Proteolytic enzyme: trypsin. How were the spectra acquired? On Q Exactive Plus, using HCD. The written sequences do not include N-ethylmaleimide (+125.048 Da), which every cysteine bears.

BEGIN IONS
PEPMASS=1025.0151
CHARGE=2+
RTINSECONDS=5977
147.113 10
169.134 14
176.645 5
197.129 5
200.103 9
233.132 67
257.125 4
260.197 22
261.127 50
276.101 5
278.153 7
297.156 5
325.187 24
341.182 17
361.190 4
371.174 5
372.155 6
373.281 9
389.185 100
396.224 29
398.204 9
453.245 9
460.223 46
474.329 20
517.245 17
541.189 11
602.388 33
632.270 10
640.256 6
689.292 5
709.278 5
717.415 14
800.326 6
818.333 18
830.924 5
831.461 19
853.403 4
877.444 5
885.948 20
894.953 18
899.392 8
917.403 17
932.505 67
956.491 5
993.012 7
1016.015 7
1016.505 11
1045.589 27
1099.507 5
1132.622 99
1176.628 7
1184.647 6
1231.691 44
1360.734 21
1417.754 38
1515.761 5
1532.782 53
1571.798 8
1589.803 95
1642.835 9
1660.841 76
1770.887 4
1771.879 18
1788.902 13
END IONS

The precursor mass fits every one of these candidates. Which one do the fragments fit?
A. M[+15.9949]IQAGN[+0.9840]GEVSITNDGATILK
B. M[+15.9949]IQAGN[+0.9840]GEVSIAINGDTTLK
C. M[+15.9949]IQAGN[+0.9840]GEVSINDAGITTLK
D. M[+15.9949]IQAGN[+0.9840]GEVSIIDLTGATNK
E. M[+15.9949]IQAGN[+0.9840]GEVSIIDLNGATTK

M[+15.9949]IQAGN[+0.9840]GEVSITNDGATILK, listed as A. Per candidate, the matched b and y ions number 27 for A, 22 for B, 22 for C, 21 for D and 21 for E.

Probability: 0.99
Annotation: y1 (147.113), b2-CH4SO (197.129), int. QA (200.103), a2 (233.132), int. QAG (257.125), y2 (260.197), b2 (261.127), b3-CH4SO (325.187), a3 (361.190), b3-H2O (371.174), int. QAGN[+0.9840] (372.155), y3 (373.281), b3 (389.185), b4-CH4SO (396.224), b5-CH4SO (453.245), b4 (460.223), y4 (474.329), b5 (517.245), y6 (602.388), b6 (632.270), b7 (689.292), y7 (717.415), b8-H2O (800.326), b8 (818.333), y17 2+ (830.924), y8 (831.461), b9-CH4SO (853.403), y18-H2O 2+ (885.948), y18 2+ (894.953), b9-H2O (899.392), b9 (917.403), y9 (932.505), precursor-CH4SO 2+ (993.012), precursor-H2O 2+ (1016.015), precursor-NH3 2+ (1016.505), y10 (1045.589), b11-H2O (1099.507), y11 (1132.622), y12 (1231.691), y13 (1360.734), y14 (1417.754), y15-NH3 (1515.761), y15 (1532.782), y16-H2O (1571.798), y16 (1589.803), y17-H2O (1642.835), y17 (1660.841), y18-H2O (1770.887), y18-NH3 (1771.879), y18 (1788.902)